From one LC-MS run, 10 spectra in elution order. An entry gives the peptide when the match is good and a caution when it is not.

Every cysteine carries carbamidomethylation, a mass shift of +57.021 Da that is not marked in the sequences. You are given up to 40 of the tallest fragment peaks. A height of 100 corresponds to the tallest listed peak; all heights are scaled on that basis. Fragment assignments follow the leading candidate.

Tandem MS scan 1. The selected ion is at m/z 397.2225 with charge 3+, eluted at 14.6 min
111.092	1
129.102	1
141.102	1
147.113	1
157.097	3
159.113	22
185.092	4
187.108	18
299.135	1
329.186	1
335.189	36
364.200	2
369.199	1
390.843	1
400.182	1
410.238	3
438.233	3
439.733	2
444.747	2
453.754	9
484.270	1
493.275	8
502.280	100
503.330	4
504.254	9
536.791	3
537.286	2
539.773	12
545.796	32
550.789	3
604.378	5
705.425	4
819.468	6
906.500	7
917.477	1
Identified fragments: 502.280 (y9++), 335.189 (y9+++), 545.796 (y10++), 159.113 (a2+), 187.108 (b2+), 453.754 (y8++), 493.275 (y9-H2O++), 906.500 (y8+), 819.468 (y7+), 604.378 (y5+), 185.092 (internal SP), 503.330 (y4+), 705.425 (y6+), 536.791 (y10-H2O++), 410.238 (y7++), 157.097 (internal SP-CO), 537.286 (y10-NH3++), 444.747 (y8-H2O++), 364.200 (y10+++), 299.135 (internal PSN), 147.113 (y1+), 400.182 (internal PSNT), 129.102 (y1-H2O+)
What it could be:
1. VSPSNTTSRLK, probability 99%
Mass error: -0.5 ppm; Precursor neutral mass: 1188.646 Da

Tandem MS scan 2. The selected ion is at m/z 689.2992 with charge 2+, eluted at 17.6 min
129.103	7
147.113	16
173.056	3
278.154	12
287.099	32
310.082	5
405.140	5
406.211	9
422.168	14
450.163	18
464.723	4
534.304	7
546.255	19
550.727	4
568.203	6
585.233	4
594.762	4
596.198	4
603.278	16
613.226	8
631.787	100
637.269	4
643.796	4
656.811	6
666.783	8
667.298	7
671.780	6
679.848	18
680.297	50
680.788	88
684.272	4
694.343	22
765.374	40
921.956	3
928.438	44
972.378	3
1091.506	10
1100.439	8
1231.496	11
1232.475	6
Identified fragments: 631.787 (y10++), 680.788 (precursor-NH3++), 680.297 (precursor-H2O++), 928.438 (y7+), 765.374 (y6+), 287.099 (b3+), 694.343 (y5+), 546.255 (y8++), 450.163 (b4+), 603.278 (y9++), 147.113 (y1+), 422.168 (a4+), 278.154 (y2+), 1231.496 (b10+), 1091.506 (y8+), 406.211 (y3+), 1100.439 (b9+), 613.226 (b5+), 129.103 (y1-H2O+), 534.304 (y4+), 596.198 (b5-NH3+), 594.762 (y9-NH3++), 585.233 (a5+), 550.727 (b9++), 464.723 (y7++), 173.056 (b2+)
What it could be:
1. DGNYYACKQMK, probability 99%
Mass error: -1.1 ppm; Precursor neutral mass: 1376.584 Da

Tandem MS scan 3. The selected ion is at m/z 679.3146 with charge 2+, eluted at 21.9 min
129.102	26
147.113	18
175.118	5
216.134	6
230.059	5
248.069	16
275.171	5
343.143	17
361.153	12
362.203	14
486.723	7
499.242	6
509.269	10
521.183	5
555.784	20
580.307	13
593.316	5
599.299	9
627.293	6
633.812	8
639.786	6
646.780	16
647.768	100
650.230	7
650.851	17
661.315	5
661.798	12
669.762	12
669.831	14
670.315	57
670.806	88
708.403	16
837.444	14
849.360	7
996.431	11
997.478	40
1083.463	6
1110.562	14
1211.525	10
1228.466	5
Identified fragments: 670.806 (precursor-NH3++), 670.315 (precursor-H2O++), 997.478 (y8+), 129.102 (y1-H2O+), 555.784 (y9++), 147.113 (y1+), 343.143 (b3-H2O+), 708.403 (y6+), 248.069 (b2+), 837.444 (y7+), 362.203 (y3+), 1110.562 (y9+), 580.307 (y5+), 361.153 (b3+), 996.431 (b8+), 509.269 (y4+), 1211.525 (b10+), 599.299 (y10++), 849.360 (b7+), 650.230 (b5+), 1083.463 (b9+), 499.242 (y8++), 521.183 (b4+), 275.171 (y2+), 230.059 (b2-H2O+)
What it could be:
1. CSICEKAFSQK, probability 99%
Mass error: -1.4 ppm; Precursor neutral mass: 1356.615 Da

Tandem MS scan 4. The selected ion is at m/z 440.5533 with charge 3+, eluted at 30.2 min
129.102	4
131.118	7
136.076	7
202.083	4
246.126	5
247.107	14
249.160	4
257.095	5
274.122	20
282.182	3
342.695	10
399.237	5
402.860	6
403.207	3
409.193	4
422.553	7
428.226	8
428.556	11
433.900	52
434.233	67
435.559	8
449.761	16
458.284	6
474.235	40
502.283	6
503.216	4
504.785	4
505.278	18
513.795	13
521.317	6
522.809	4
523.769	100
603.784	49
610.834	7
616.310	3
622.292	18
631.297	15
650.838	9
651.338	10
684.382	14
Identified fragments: 523.769 (y9++), 603.784 (y10++), 474.235 (y8++), 274.122 (b2+), 402.860 (y10+++), 246.126 (a2+)
What it could be:
1. LCVGCGWVRGR, probability 90%
Mass error: -0.5 ppm; Precursor neutral mass: 1318.638 Da

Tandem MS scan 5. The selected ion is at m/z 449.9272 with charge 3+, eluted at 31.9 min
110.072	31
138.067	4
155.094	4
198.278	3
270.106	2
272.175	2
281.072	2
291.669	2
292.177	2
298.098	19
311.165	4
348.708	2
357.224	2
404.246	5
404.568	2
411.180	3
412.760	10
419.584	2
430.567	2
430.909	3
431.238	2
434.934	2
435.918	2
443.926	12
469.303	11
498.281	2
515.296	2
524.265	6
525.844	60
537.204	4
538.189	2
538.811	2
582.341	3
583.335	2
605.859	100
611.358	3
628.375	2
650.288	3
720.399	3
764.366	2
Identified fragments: 605.859 (y10++), 525.844 (y9++), 110.072 (immonium H), 298.098 (b2+), 443.926 (precursor-H2O+++), 469.303 (y8++), 412.760 (y7++), 524.265 (b4+), 404.246 (y7-NH3++), 311.165 (b5++), 611.358 (y5-NH3+), 411.180 (b3+), 720.399 (b6+), 498.281 (y4-NH3+), 515.296 (y4+), 272.175 (y2+), 270.106 (a2+), 538.811 (b9++), 357.224 (internal LSR)
What it could be:
1. HCLLPVLSRPR, probability 99%
Mass error: -0.5 ppm; Precursor neutral mass: 1346.760 Da

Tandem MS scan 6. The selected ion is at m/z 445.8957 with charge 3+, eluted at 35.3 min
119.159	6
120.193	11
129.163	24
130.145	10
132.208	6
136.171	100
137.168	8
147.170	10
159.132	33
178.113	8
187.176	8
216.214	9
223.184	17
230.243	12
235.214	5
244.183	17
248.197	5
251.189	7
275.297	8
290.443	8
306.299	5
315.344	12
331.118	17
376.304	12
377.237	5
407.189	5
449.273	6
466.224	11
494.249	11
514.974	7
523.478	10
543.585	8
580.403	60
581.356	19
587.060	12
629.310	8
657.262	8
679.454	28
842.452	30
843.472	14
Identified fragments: 657.262 (b5+)
What it could be:
1. YSGWYVGFTKK, probability 60%
2. something unlisted, probability 40%
Precursor neutral mass: 1334.665 Da

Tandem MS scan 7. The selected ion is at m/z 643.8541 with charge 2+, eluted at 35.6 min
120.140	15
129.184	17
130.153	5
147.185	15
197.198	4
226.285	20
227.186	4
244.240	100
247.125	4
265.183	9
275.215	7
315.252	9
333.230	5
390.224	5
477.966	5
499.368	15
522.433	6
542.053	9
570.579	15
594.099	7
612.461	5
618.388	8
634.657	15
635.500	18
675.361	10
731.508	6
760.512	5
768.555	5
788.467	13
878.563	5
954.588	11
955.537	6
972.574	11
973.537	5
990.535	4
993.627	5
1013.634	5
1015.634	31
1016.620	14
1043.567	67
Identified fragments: none made
What it could be:
1. FGQWRLPSAPK, probability 60%
2. something unlisted, probability 40%
Precursor neutral mass: 1285.694 Da

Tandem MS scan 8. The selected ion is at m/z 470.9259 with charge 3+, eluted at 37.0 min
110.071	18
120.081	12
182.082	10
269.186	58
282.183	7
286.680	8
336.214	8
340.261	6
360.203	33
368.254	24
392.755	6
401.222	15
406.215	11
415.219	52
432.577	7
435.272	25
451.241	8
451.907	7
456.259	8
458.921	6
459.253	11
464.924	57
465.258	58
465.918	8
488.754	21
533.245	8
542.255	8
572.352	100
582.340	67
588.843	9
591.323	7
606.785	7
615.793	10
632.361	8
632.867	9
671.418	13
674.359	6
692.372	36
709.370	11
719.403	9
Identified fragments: 582.340 (y4+), 465.258 (precursor-H2O+++ M+1), 464.924 (precursor-H2O+++), 415.219 (b7++), 692.372 (b6+), 360.203 (y5++), 435.272 (y3+), 488.754 (b8++), 110.071 (immonium H), 120.081 (immonium F), 406.215 (b7-H2O++), 719.403 (y5+), 591.323 (b5+), 674.359 (b6-H2O+)
What it could be:
1. RLFSSTHFFLR, probability 90%
Mass error: -0.7 ppm; Precursor neutral mass: 1409.756 Da

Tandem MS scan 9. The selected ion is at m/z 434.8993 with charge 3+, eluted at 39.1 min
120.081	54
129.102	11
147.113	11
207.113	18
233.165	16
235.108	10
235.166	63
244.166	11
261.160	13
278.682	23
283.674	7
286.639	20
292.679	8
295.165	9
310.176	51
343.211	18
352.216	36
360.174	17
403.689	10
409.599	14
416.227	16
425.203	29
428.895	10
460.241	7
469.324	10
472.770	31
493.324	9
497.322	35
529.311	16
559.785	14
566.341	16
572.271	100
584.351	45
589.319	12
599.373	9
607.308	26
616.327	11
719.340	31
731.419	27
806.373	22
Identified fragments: 572.271 (y4+), 120.081 (immonium F), 310.176 (y2+), 584.351 (b6+), 497.322 (b5+), 719.340 (y5+), 425.203 (y3+), 731.419 (b7+), 806.373 (y6+), 286.639 (y4++), 207.113 (internal SF-CO), 360.174 (y5++), 566.341 (b6-H2O+), 559.785 (y9++), 616.327 (y10++), 129.102 (y1-H2O+), 147.113 (y1+), 428.895 (precursor-H2O+++), 235.108 (internal SF), 403.689 (y6++), 469.324 (a5+), 292.679 (b6++), 283.674 (b6-H2O++)
What it could be:
1. ALRGVSFFDYK, probability 99%
Mass error: -0.6 ppm; Precursor neutral mass: 1301.676 Da

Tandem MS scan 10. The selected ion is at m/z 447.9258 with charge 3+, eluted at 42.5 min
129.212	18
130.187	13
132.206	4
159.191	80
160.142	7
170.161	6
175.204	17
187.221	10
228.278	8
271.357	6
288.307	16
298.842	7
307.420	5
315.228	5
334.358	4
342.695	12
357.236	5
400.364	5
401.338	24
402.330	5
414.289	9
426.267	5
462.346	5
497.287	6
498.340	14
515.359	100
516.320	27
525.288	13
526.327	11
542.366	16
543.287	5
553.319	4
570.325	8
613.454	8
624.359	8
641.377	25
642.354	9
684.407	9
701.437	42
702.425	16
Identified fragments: 342.695 (y5-NH3++)
What it could be:
1. VKEANVWNLLR, probability 60%
2. something unlisted, probability 40%
Precursor neutral mass: 1340.756 Da

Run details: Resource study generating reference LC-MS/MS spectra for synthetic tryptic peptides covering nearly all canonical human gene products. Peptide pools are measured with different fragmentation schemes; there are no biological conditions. Precursor fragmentation: HCD. Source: synthetic peptides.